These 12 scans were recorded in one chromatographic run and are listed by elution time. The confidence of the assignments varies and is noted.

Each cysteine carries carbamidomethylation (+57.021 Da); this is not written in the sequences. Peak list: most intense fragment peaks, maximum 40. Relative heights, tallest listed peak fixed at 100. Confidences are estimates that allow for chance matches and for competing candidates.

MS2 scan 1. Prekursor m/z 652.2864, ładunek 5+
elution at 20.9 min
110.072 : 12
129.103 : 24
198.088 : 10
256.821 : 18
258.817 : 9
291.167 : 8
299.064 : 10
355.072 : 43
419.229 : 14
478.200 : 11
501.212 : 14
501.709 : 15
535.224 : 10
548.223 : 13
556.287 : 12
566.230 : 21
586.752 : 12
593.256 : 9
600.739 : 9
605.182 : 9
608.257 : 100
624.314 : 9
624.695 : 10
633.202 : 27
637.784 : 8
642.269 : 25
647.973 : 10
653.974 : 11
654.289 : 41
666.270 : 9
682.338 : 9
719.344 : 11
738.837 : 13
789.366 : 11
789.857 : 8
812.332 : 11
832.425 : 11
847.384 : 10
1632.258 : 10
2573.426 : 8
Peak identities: y3 +SGK at 291.167 | y4 +Q at 419.229 | y5 +H at 556.287 | y6 +Y at 719.344 | y7 +L at 832.425 | y13²⁺ at 738.837 | y14²⁺ +T at 789.366 | y1-H2O at 129.103 | b5-NH3 at 642.269 | b9-H2O²⁺ at 501.212 | b9-NH3²⁺ at 501.709 | b10-NH3²⁺ at 566.230 | b12-H2O²⁺ at 666.270 | imm H at 110.072
First choice: QQHQHGSTDESNTNN(deam)TDDNDGKLYHQSGK via the M+1 peak (25%) / QQHQHGSTDESNTNNTDDNDGKLYHQSGK via the M+2 peak (15%) / QQHQHGSTDESN(deam)TNNTDDNDGKLYHQSGK via the M+1 peak (15%) / QQHQHGSTDESNTN(deam)NTDDNDGKLYHQSGK via the M+1 peak (15%)

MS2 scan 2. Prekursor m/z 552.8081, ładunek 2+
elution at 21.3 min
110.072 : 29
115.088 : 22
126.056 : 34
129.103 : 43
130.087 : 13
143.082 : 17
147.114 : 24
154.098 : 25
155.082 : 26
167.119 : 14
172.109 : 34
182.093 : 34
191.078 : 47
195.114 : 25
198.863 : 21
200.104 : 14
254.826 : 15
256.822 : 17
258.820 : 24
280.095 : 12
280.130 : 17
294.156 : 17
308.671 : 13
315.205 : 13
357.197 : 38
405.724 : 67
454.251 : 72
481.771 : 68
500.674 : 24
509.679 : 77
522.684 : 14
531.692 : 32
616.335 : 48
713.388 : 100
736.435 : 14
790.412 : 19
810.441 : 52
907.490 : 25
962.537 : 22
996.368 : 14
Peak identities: y1 +K at 147.114 | y3 +PA at 315.205 | y9 at 962.537 | y9²⁺ at 481.771 | b2 +AA at 143.082 | b8 at 790.412 | y1-H2O at 129.103 | y1-NH3 at 130.087 | a2 at 115.088
First choice: AAPETAVKPAK plus a sodium ion in place of a proton (+21.982 Da), site not determined (35%)

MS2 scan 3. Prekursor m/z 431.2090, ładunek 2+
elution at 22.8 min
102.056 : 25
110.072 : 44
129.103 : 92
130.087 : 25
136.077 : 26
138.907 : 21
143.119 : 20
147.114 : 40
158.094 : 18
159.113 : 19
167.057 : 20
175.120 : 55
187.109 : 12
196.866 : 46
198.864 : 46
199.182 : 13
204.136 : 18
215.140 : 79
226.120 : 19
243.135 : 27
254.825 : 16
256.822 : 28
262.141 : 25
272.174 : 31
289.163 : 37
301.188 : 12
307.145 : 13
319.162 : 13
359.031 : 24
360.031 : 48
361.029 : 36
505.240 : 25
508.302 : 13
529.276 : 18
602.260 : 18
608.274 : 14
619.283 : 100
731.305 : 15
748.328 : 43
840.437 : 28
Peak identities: y1 +R at 175.120 | y3 +GG at 289.163 | y5 +SE at 505.240 | y6 +N at 619.283 | y7 +E at 748.328 | b2 +LE at 243.135 | y1-NH3 at 158.094 | y6-NH3 at 602.260 | y7-NH3 at 731.305 | a2 at 215.140 | imm E at 102.056
First choice: LENSEGGR (99%)
Chemical formula: C33H56N12O15
Theoretical neutral mass: 860.3988 Da
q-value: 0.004

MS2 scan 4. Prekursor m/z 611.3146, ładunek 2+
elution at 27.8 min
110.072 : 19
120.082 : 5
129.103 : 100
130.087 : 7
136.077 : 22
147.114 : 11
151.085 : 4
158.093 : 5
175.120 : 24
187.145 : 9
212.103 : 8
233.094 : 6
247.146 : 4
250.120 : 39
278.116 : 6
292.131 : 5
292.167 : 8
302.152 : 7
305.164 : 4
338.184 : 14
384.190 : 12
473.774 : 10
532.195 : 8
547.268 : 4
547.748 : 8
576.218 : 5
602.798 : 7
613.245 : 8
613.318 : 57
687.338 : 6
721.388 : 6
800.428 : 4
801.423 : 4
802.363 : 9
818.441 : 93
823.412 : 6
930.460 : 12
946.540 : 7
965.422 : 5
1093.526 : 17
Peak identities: y1 +K at 147.114 | y5 at 687.338 | y6 +D at 802.363 | y7 +K at 930.460 | y8 +Y at 1093.526 | y8²⁺ at 547.268 | b2 +KY at 292.167 | y1-H2O at 129.103 | y1-NH3 at 130.087 | parent-NH3²⁺ at 602.798 | imm F at 120.082 | imm Y at 136.077
First choice: KYKDEFIEK plus a sodium ion in place of a proton (+21.982 Da), site not determined (90%)

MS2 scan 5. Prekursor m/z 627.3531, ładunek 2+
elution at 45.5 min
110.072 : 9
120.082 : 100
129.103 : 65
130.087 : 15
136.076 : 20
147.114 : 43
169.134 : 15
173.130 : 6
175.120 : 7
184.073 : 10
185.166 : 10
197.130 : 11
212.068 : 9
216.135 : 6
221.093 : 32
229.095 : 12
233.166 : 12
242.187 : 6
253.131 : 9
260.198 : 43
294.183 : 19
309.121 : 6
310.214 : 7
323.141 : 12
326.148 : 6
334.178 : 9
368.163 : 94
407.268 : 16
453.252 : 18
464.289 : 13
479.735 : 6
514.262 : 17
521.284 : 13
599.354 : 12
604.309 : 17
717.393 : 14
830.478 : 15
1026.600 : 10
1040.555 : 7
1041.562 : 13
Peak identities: y1 +R at 175.120 | y9 at 1040.555 | a2 at 185.166 | a3 at 242.187 | imm H at 110.072 | y9+i at 1041.562
First choice: LVGTVLQETHR via the M+1 peak (20%) / SLEKMKINYK (20%)

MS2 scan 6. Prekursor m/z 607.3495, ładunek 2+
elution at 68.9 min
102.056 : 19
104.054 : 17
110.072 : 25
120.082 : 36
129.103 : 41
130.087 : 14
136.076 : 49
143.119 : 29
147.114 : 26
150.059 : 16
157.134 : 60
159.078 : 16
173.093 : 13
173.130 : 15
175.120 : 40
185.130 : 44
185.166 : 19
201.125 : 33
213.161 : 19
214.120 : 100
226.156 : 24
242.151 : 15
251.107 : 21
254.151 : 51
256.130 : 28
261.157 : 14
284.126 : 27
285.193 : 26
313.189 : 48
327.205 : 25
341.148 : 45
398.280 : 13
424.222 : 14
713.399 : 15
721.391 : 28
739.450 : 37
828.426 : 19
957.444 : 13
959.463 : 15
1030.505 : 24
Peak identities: no assignments
First choice: not identified

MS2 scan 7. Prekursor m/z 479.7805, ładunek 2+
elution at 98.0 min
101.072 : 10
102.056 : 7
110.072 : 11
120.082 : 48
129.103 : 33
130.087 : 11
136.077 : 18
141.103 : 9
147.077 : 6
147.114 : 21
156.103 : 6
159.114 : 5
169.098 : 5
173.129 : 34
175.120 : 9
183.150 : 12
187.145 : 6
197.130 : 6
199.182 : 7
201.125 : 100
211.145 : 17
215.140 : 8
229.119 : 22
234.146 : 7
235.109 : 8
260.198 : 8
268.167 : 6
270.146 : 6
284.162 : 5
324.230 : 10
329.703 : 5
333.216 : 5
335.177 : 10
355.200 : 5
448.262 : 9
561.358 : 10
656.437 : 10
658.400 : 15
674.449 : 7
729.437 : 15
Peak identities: y1 +K at 147.114 | y3 +GM at 335.177 | y4 +L at 448.262 | y6 +PL at 658.400 | y6²⁺ at 329.703 | y7 +A at 729.437 | b2 +DI at 229.119 | y1-H2O at 129.103 | y1-NH3 at 130.087 | a2 at 201.125 | int PLL at 324.230
First choice: DIAPLLGMK via the M+1 peak (99%)
Chemical formula: C43H76N10O12S
Theoretical neutral mass: 956.5365 Da
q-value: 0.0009

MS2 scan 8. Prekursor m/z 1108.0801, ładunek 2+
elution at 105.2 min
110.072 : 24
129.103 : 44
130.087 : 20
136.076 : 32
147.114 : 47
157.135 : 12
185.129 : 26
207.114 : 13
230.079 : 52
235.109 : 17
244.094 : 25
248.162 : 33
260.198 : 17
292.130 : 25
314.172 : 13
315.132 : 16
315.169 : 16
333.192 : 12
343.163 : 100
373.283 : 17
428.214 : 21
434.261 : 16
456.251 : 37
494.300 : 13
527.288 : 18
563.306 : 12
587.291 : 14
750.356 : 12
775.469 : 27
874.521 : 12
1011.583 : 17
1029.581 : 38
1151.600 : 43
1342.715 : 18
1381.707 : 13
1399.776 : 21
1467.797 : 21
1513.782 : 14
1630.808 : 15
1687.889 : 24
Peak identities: y1 +K at 147.114 | y2 +L at 260.198 | y3 +L at 373.283 | y7 at 775.469 | y8 +V at 874.521 | y9 +H at 1011.583 | y12 +PSF at 1342.715 | y13 +G at 1399.776 | y14 +N at 1513.782 | y16 +SS at 1687.889 | b2 +LA at 185.129 | b3 +E at 314.172 | b4 +N at 428.214 | b5 +V at 527.288 | y1-H2O at 129.103 | y1-NH3 at 130.087 | a2 at 157.135 | int AEN at 315.132 | int ENV at 343.163 | imm H at 110.072
First choice: LAENVSSNGPSFHVSSIDLLK via the M+1 peak (99%)
Chemical formula: C97H156N26O33
Theoretical neutral mass: 2213.1328 Da
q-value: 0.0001

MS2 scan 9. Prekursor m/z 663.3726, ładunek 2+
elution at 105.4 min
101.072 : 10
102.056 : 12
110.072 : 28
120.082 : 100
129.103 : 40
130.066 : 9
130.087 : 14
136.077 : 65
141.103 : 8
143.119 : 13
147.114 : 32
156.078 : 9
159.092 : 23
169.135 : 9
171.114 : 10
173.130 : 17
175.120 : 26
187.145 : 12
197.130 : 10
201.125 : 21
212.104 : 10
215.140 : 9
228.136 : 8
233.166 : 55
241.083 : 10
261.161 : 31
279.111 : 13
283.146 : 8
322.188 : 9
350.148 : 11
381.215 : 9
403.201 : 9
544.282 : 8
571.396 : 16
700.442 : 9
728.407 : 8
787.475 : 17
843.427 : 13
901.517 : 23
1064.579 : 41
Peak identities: y1 +R at 175.120 | y5 at 571.396 | y6 +E at 700.442 | y7 +S at 787.475 | y8 +N at 901.517 | y9 +Y at 1064.579 | b2 +LF at 261.161 | a2 at 233.166 | int GI-CO at 143.119 | int GI at 171.114 | imm E at 102.056 | imm F at 120.082 | imm Y at 136.077
First choice: LFYNSEGILLR via the M+1 peak (99%)
Chemical formula: C62H97N15O17
Theoretical neutral mass: 1323.7187 Da
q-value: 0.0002

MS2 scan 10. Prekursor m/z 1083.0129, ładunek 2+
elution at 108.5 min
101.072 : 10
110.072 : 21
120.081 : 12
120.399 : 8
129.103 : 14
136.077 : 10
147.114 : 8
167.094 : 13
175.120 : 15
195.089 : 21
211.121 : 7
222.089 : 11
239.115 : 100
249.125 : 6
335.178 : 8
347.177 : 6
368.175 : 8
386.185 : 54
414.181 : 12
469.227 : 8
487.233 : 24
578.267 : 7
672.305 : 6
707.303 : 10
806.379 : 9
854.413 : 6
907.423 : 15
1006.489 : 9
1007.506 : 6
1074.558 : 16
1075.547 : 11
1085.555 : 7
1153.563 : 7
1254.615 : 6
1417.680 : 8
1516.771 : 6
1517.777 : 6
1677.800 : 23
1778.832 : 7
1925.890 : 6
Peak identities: y1 +K at 147.114 | y3 +GM at 335.178 | y5 +NE at 578.267 | y6 +E at 707.303 | y7 +V at 806.379 | y8 +T at 907.423 | y9 +V at 1006.489 | y10 +F at 1153.563 | y11 +T at 1254.615 | y12 +Y at 1417.680 | y14 +PY at 1677.800 | y15 +T at 1778.832 | y16 +F at 1925.890 | b2 +TH at 239.115 | b3 +F at 386.185 | b4 +T at 487.233 | y1-H2O at 129.103 | b3-H2O at 368.175 | b4-H2O at 469.227 | a2 at 211.121 | int FT at 249.125 | int PYYTF at 672.305 | imm H at 110.072 | imm F at 120.081 | imm Y at 136.077
First choice: THFTPYYTFVTVENEGMK via the M+1 peak (99%)
Chemical formula: C100H142N22O30S
Theoretical neutral mass: 2162.9983 Da
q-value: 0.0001

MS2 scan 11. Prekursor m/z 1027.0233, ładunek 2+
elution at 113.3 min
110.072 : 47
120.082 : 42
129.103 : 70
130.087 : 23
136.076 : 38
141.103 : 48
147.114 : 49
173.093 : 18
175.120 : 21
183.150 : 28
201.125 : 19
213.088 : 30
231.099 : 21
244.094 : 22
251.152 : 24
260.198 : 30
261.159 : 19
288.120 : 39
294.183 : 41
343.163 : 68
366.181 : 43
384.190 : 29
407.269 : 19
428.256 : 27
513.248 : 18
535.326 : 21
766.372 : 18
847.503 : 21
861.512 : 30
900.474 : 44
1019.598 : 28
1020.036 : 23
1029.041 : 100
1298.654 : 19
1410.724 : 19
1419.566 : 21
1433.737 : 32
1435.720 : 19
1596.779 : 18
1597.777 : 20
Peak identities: y1 +K at 147.114 | y2 +L at 260.198 | y7 at 861.512 | y12 at 1433.737 | b4 at 343.163 | y1-H2O at 129.103 | y1-NH3 at 130.087 | imm Y at 136.076
First choice: LGGDIYSQDQNPDYLLLK via the M+1 peak (90%)
Chemical formula: C92H142N22O31
Theoretical neutral mass: 2051.0211 Da
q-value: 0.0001

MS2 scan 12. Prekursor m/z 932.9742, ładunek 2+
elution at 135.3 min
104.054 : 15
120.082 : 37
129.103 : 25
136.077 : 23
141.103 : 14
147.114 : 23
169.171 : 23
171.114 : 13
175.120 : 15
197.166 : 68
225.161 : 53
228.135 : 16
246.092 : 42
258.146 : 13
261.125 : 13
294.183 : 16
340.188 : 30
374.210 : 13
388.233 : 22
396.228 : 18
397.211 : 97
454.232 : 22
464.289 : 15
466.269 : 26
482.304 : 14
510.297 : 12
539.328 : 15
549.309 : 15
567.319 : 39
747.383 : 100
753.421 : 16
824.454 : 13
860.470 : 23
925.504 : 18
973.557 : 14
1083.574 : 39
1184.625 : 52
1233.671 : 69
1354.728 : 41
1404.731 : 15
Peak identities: y1 +R at 175.120 | y3 +VN at 388.233 | y6 +PFD at 747.383 | y7 +I at 860.470 | y8 +L at 973.557 | y10 +PY at 1233.671 | y12 +GN at 1404.731 | b2 +MN at 246.092 | int PYL at 374.210 | imm M at 104.054 | imm F at 120.082 | imm Y at 136.077
First choice: MNLTGNPYLIPFDVNR via the M+1 peak (75%) / MN(deam)LTGNPYLIPFDVNR (10%) / MNLTGN(deam)PYLIPFDVNR (5%)

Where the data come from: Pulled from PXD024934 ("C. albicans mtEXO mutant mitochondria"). In terms of species, the sample is from Candida albicans. Conditions of this sample: material: isolated mitochondria; extract: FASP trypsin digest. Enzyme: trypsin. Acquired on LTQ Orbitrap Elite with HCD.